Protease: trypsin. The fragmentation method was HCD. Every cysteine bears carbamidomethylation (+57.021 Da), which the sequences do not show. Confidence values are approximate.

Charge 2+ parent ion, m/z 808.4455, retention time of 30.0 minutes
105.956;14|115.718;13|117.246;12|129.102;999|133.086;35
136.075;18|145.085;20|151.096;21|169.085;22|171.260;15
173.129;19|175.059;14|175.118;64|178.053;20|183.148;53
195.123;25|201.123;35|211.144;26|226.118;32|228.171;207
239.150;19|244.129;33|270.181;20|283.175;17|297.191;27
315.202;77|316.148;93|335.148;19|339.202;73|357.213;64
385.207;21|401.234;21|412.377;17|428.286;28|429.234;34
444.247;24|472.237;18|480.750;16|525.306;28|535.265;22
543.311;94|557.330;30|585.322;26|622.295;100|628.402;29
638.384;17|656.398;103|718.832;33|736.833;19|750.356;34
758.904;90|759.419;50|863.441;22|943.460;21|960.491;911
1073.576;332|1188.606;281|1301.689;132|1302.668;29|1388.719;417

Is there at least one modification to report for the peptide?
No, there is none to report.

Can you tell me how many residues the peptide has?
Its length is 14 residues.

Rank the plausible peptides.
VKSIDLPIQSSLCR
How sure: 99%
Not ruled out: none

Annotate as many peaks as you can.
ion	m/z
int. SI-CO	173.129
y1	175.118
int. SI	201.123
b2-NH3	211.144
b2	228.171
b3-H2O	297.191
b3	315.202
int. SID	316.148
y2	335.148
int. PIQ	339.202
b4	428.286
int. SIDL	429.234
int. KSID	444.247
y8-NH3²⁺	472.237
y8²⁺	480.750
b5-H2O	525.306
y4	535.265
b5	543.311
y5	622.295
a6	628.402
b6-H2O	638.384
b6	656.398
y6	750.356
y13²⁺	758.904
y7	863.441
y8-NH3	943.460
y8	960.491
y9	1073.576
y10	1188.606
y11	1301.689
y12	1388.719

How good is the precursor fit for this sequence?
Error +0.1 ppm vs. calculated m/z 808.4454.

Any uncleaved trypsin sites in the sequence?
Missed sites: 1, after K2.

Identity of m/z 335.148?
The ion at m/z 335.148 is y2, corresponding to the last 2 residues (CR), charge 1+.